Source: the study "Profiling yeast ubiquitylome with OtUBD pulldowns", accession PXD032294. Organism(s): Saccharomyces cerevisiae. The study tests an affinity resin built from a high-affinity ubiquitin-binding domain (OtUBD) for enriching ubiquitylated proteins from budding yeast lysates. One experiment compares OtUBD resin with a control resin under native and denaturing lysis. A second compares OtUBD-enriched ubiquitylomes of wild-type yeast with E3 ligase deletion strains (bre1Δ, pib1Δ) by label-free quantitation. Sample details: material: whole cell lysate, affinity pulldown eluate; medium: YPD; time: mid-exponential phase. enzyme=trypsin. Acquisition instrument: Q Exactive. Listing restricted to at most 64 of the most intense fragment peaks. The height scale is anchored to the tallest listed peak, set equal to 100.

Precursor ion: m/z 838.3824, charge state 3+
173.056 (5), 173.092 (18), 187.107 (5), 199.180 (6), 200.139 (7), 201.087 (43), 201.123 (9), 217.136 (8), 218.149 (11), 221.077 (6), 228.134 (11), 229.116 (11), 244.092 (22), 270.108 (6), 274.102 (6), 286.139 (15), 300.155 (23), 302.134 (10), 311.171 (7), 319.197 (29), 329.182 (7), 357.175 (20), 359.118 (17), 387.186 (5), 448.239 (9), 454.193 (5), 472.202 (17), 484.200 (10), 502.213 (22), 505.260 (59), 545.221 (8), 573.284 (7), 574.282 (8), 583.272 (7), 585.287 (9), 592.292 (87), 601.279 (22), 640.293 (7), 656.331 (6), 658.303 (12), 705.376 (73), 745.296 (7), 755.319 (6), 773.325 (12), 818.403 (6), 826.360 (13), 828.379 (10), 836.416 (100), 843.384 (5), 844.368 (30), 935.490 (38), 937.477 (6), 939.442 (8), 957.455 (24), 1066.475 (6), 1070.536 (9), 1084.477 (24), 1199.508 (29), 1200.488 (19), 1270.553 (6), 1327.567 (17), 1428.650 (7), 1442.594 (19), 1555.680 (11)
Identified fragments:
ion	m/z
y2 +AK	218.149
y3 +T	319.197
y4 +E	448.239
y5 +G	505.260
y6 +S	592.292
y7 +L	705.376
b2 +AE	201.087
b3 +V	300.155
b4 +S	387.186
b5 +D	502.213
b6 +V	601.279
b7 +G	658.303
b9 +NA	843.384
y2-18	200.139
y2-17	201.123
y6-18	574.282
b5-18	484.200
b6-18	583.272
b7-18	640.293
b8-17	755.319
b9-17	826.360
a2	173.092
a6	573.284
internal-DG	173.056
internal-VS	187.107
internal-EV	229.116
internal-DGA	244.092
internal-SGE	274.102
internal-LDG	286.139
internal-VSD	302.134
internal-LDGA	357.175
internal-DGAD	359.118
Peptide: AEVSDVGNAVLDGADC[Methylthio]VM[Oxidation]LSGETAK (very high)
Modifications: methylthio (MMTS) blocking on C16 and oxidation on M18
Elemental formula: C101H169N27O41S3
Precursor error: +4.9 ppm
Backbone bonds with an ion: 13 of 24
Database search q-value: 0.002
Taxon: Saccharomyces cerevisiae
Observed mass: 2512.125 Da